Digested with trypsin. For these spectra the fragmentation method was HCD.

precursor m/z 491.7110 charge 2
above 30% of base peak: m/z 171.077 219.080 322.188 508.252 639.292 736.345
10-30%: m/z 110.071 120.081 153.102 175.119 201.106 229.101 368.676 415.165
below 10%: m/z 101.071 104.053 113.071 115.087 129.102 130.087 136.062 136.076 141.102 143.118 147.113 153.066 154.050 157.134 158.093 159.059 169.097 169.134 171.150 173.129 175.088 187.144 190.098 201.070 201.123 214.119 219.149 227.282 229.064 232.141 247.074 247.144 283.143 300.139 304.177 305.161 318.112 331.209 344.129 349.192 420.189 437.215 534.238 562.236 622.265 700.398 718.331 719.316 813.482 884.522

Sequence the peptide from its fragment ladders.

Neutral precursor mass: 981.407 Da, from m/z 491.7110 at charge 2+.

Beginning at water plus a proton (19.018), read the y ions from the C-terminus:
y1 175.119: +156.101 = R
y2 322.188: +147.069 = F
y3 437.215: +115.027 = D
y4 508.252: +71.037 = A
y5 639.292: +131.040 = M
y6 736.345: +97.053 = P
Spacing between the final y ion and MH+: 246.07 = maybe D + M; order not shown

Stepping through the b ions from the N-terminus, beginning from a proton (1.007):
b2 247.074: +246.067 = maybe D + M; order not shown
b3 344.129: +97.055 = P

Partial sequence: [246.067 Da]PMADFR.

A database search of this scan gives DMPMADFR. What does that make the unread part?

Gap 246.067 -> DM (246.067)
Total: 981.405 Da calculated, 981.407 Da from the precursor.

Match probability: 99%
Annotated peaks: 104.053 = Imm-M; 120.081 = Imm-F; 158.093 = y1-NH3; 175.119 = y1; 201.106 = internal MP-CO; 219.080 = a2; 229.064 = b2-H2O; 229.101 = internal MP; 247.074 = b2; 300.139 = internal PMA; 304.177 = y2-H2O; 305.161 = y2-NH3; 318.112 = internal MAD; 322.188 = y2; 344.129 = b3; 368.676 = y6++; 415.165 = internal PMAD; 420.189 = y3-NH3; 437.215 = y3; 508.252 = y4; 562.236 = internal PMADF; 622.265 = y5-NH3; 639.292 = y5; 718.331 = y6-H2O; 719.316 = y6-NH3; 736.345 = y6